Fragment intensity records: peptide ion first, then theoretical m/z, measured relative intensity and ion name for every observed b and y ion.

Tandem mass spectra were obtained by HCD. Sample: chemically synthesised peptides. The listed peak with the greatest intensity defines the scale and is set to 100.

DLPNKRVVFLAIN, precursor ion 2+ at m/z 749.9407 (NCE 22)
133.061  26 <y1>
229.118  18 <b2>
246.145  17 <y2>
577.334  6 <y5>
591.853  17 <b10^2>
627.372  58 <b11^2>
683.914  100 <b12^2>
692.427  38 <y12^2>
922.547  9 <b8>
1069.615  6 <b9>
1182.699  7 <b10>

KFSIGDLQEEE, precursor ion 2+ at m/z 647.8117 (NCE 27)
148.060  100 <y1>
276.171  11 <b2>
277.103  29 <y2>
324.671  1 <b6^2>
363.203  13 <b3>
381.213  6 <b7^2>
406.146  16 <y3>
445.243  10 <b8^2>
476.287  32 <b4>
509.764  22 <b9^2>
533.308  8 <b5>
534.204  10 <y4>
574.285  10 <b10^2>
648.335  43 <b6>
761.419  44 <b7>
819.337  5 <y7>
889.478  73 <b8>
932.421  3 <y8>
1018.520  76 <b9>
1147.563  34 <b10>

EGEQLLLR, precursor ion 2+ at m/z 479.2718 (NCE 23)
175.119  37 <y1>
187.071  5 <b2>
288.203  76 <y2>
316.114  4 <b3>
321.719  9 <y5^2>
386.240  4 <y6^2>
401.287  100 <y3>
414.751  1 <y7^2>
444.173  3 <b4>
514.371  58 <y4>
557.257  4 <b5>
642.430  24 <y5>
670.341  3 <b6>
771.472  6 <y6>
783.425  2 <b7>
828.494  5 <y7>

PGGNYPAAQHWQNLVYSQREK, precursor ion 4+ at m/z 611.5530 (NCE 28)
147.113  16 <y1>
155.081  14 <b2>
212.103  6 <b3>
324.177  6 <y5^2>
326.146  8 <b4>
405.709  36 <y6^2>
432.257  4 <y3>
455.243  9 <y7^2>
489.209  23 <b5>
497.230  12 <b10^2>
529.939  10 <y12^3>
560.315  7 <y4>
568.807  7 <y9^2>
596.304  4 <y14^3>
632.836  8 <y10^2>
647.347  39 <y5>
652.334  42 <y16^3>
654.299  14 <b12^2>
657.299  10 <b7>
706.689  11 <y17^3>
711.321  85 <b13^2>
725.875  27 <y11^2>
728.336  7 <b8>
763.710  12 <y19^3>
766.366  8 <b20^3>
767.863  46 <b14^2>
782.717  21 <y20^3>
794.405  26 <y12^2>
810.410  100 <y6>
817.397  18 <b15^2>
893.953  8 <y14^2>
909.479  18 <y7>
977.998  35 <y16^2>

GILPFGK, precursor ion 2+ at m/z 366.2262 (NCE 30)
147.113  4 <y1>
171.113  29 <b2>
204.134  27 <y2>
224.631  11 <y4^2>
281.173  9 <y5^2>
284.197  5 <b3>
351.203  22 <y3>
448.255  100 <y4>
561.340  65 <y5>

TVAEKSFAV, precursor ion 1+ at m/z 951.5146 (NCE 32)
189.123  3 <y2>
201.123  61 <b2>
272.160  72 <b3>
401.203  60 <b4>
529.298  26 <b5>
551.319  51 <y5>
616.330  100 <b6>
680.361  18 <y6>
751.398  24 <y7>
763.398  30 <b7>
834.436  34 <b8>

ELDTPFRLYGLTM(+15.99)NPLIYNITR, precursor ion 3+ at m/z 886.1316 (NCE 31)
175.119  11 <y1>
243.134  9 <b2>
276.167  11 <y2>
358.161  4 <b3>
389.251  5 <y3>
459.209  6 <b4>
495.293  25 <y8^2>
503.294  21 <y4>
552.314  3 <y9^2>
556.261  1 <b5>
568.293  2 <b9^2>
596.803  3 <b10^2>
625.832  2 <y10^2>
653.346  4 <b11^2>
666.357  79 <y5>
676.356  1 <y11^2>
703.869  4 <b12^2>
761.408  2 <y13^2>
777.387  2 <b13^2>
779.441  65 <y6>
834.409  3 <b14^2>
859.431  8 <b7>
882.935  2 <b15^2>
892.525  25 <y7>
899.482  2 <y15^2>
939.477  2 <b16^2>
972.515  8 <b8>
977.533  2 <y16^2>
989.578  100 <y8>
1077.551  2 <b18^2>
1099.593  19 <y18^2>
1103.621  31 <y9>
1135.578  14 <b9>
1150.117  7 <y19^2>
1191.114  1 <b20^2>
1192.600  14 <b10>
1207.630  12 <y20^2>
1250.656  7 <y10>
1305.684  19 <b11>
1351.704  4 <y11>
1406.731  10 <b12>
1553.767  4 <b13>
1667.810  6 <b14>

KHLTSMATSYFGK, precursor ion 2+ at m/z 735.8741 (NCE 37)
147.113  60 <y1>
204.134  100 <y2>
266.161  51 <b2>
351.203  81 <y3>
379.245  26 <b3>
514.266  33 <y4>
601.298  37 <y5>
671.827  14 <y12^2>
702.346  14 <y6>
773.383  24 <y7>
957.482  12 <b9>
991.455  17 <y9>
1092.503  47 <y10>
1205.587  36 <y11>

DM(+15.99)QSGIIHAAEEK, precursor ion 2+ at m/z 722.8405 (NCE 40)
147.113  57 <y1>
263.070  100 <b2>
276.155  53 <y2>
342.669  8 <y6^2>
391.128  23 <b3>
399.211  3 <y7^2>
405.198  18 <y3>
476.235  68 <y4>
478.160  7 <b4>
484.264  3 <y9^2>
535.182  6 <b5>
547.272  85 <y5>
648.266  7 <b6>
684.331  97 <y6>
797.415  41 <y7>
898.409  5 <b8>
910.499  7 <y8>
967.521  26 <y9>
1054.553  28 <y10>
1182.611  3 <y11>

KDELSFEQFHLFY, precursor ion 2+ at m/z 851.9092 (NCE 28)
182.081  3 <y1>
244.129  10 <b2>
329.150  14 <y2>
373.172  6 <b3>
442.234  3 <y3>
486.256  10 <b4>
489.232  1 <b8^2>
562.767  1 <b9^2>
573.288  5 <b5>
579.293  12 <y4>
609.285  2 <y9^2>
631.296  100 <b10^2>
665.827  1 <y10^2>
687.838  82 <b11^2>
720.356  6 <b6>
726.361  5 <y5>
761.372  55 <b12^2>
849.399  5 <b7>
854.420  5 <y6>
977.457  5 <b8>
983.462  5 <y7>
1124.526  16 <b9>
1130.531  5 <y8>
1217.563  10 <y9>
1261.585  8 <b10>
1330.647  2 <y10>
1374.669  3 <b11>
1459.689  1 <y11>

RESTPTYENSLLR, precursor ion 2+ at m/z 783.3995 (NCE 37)
175.119  100 <y1>
286.151  12 <b2>
288.203  9 <y2>
373.183  10 <b3>
401.287  8 <y3>
418.201  1 <b7^2>
474.231  22 <b4>
482.722  4 <b8^2>
488.319  8 <y4>
539.744  1 <b9^2>
546.788  7 <y9^2>
583.260  15 <b10^2>
602.362  36 <y5>
672.331  21 <b6>
731.405  10 <y6>
835.394  21 <b7>
894.468  11 <y7>
964.437  39 <b8>
995.516  10 <y8>
1078.480  12 <b9>
1092.568  56 <y9>
1165.512  23 <b10>
1193.616  10 <y10>
1278.596  14 <b11>
1280.648  27 <y11>
1391.680  14 <b12>
1409.691  19 <y12>

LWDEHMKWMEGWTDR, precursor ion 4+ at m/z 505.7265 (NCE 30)
175.119  40 <y1>
196.100  6 <y3^2>
290.146  20 <y2>
300.171  14 <b2>
391.194  100 <y3>
492.889  5 <y11^3>
540.732  4 <y8^2>
574.245  17 <y13^3>
577.273  27 <y4>
634.294  79 <y5>
636.271  34 <y14^3>
670.300  7 <y10^2>
763.337  43 <y6>
860.864  5 <y13^2>
894.377  8 <y7>
1080.457  6 <y8>

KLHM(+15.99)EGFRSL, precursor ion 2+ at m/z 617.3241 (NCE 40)
110.071  100 <immonium H>
132.102  7 <y1>
219.134  6 <y2>
242.186  11 <b2>
375.235  5 <y3>
379.245  12 <b3>
496.735  36 <y8^2>
508.261  2 <b8^2>
522.303  4 <y4>
526.281  4 <b4>
553.277  3 <y9^2>
579.325  43 <y5>
655.323  1 <b5>
708.367  54 <y6>
855.403  21 <y7>
992.462  8 <y8>
1105.546  2 <y9>

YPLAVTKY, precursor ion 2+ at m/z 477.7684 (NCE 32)
182.081  61 <y1>
261.123  34 <b2>
310.176  45 <y2>
374.207  8 <b3>
387.231  3 <b7^2>
396.237  100 <y7^2>
411.224  45 <y3>
445.245  13 <b4>
510.292  23 <y4>
544.313  7 <b5>
581.329  72 <y5>
645.361  4 <b6>
694.413  55 <y6>
773.456  5 <b7>
791.466  34 <y7>